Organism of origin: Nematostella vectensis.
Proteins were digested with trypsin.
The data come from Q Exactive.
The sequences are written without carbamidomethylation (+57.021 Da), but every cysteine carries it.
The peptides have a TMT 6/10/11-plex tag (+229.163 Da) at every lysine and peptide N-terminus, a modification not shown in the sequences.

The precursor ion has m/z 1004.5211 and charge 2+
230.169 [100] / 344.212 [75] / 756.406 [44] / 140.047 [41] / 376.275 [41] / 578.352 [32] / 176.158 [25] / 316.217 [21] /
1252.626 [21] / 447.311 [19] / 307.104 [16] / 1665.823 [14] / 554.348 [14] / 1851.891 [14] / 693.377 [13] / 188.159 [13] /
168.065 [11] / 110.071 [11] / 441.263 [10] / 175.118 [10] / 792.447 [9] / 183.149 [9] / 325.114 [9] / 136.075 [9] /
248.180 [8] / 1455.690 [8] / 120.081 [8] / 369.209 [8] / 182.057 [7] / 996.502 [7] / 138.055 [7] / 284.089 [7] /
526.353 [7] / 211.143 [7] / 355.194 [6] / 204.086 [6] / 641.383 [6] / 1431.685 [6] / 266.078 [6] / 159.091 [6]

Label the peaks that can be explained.
PI-CO internal 183.149 | PI internal 211.143 | whole tag 230.169 | a1 316.217 | b1 344.212 | y1 376.275 | b2 441.263 | y2 447.311 | a3 526.353 | b3 554.348 | y3 578.352 | b4 641.383 | y4 693.377 | b5 756.406 | y5 792.447 | y9 1252.626

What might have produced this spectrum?
1. NPISDPTMMVDMAK (near certain)

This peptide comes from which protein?
ER membrane protein complex subunit 3 (NEMVEDRAFT_v1g235732, A7SNP4), residues 97 to 110.

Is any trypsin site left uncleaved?
Missed cleavages: none.

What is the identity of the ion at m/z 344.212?
m/z 344.212 is b1: the first residue (N), charge 1+.